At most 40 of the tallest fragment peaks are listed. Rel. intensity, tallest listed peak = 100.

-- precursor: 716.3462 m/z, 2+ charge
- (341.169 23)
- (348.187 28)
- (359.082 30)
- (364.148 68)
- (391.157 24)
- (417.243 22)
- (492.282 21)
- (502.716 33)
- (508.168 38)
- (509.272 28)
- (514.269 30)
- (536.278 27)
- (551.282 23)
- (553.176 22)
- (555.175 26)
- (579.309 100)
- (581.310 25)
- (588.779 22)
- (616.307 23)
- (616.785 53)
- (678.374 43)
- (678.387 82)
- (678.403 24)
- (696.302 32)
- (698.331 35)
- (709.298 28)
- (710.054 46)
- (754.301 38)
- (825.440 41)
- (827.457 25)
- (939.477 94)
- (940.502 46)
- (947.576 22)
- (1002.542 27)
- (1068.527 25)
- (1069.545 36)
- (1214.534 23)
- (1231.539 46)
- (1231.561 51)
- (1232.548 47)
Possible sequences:
* TVM[Dioxidation]ENFVAFVDK, good
Molecular formula: C64H98N14O21S; Calculated mass: 1430.6752 Da; Bond coverage: 6 of 11; Protein's organism: Bos taurus; Measured neutral mass: 1430.678 Da; Order not shown by the fragments: T1-V2, A8-K12
Ions assigned: y5 579.309 | y6 678.387 | y7 825.440 | y8 939.477 | y9 1068.527 | y10 1231.561 | b3 364.148 | b6 754.301 | y10-NH3 1214.534 | ENF internal 391.157 | VAFV internal 417.243

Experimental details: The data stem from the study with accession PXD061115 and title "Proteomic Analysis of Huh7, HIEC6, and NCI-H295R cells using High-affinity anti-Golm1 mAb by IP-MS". The sample was prepared from Homo sapiens. Conditions of this sample: strain: NCI-H295R; treatment: anti-Golm1 (GP73) antibody pull-down; extract: immunoprecipitation. The proteins had been digested by trypsin. Measurements were performed with Bruker Daltonics timsTOF series as the instrument.